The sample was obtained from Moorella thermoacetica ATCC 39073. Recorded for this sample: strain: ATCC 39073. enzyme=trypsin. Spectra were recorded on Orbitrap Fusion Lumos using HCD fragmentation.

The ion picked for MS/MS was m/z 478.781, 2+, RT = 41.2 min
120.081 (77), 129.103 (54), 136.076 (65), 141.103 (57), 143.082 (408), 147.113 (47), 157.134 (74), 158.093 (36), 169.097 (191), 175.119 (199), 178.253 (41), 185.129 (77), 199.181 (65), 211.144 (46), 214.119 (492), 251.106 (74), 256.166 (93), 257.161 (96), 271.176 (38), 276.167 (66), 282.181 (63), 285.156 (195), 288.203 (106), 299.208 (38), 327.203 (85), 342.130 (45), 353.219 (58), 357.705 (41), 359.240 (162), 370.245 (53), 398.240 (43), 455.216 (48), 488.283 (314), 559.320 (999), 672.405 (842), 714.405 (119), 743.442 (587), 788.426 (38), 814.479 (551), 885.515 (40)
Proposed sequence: AAAALAEALR
Confidence in the match: near certain
Other contenders: none in contention
Molecular formula: C41H73N13O13
Monoisotopic mass: 955.5451 Da
Cleavages seen: 9 of 9
Order not fixed by the main ion series: none
Assigned peaks: 143.082 = b2 | 157.134 = internal-AL-CO | 158.093 = y1-NH3 | 175.119 = y1 | 185.129 = internal-AL | 214.119 = b3 | 256.166 = internal-AAL | 257.161 = a4 | 271.176 = y2-NH3 | 285.156 = b4 | 288.203 = y2 | 327.203 = internal-AAAL | 359.240 = y3 | 370.245 = a5 | 398.240 = b5 | 488.283 = y4 | 559.320 = y5 | 672.405 = y6 | 743.442 = y7 | 814.479 = y8 | 885.515 = y9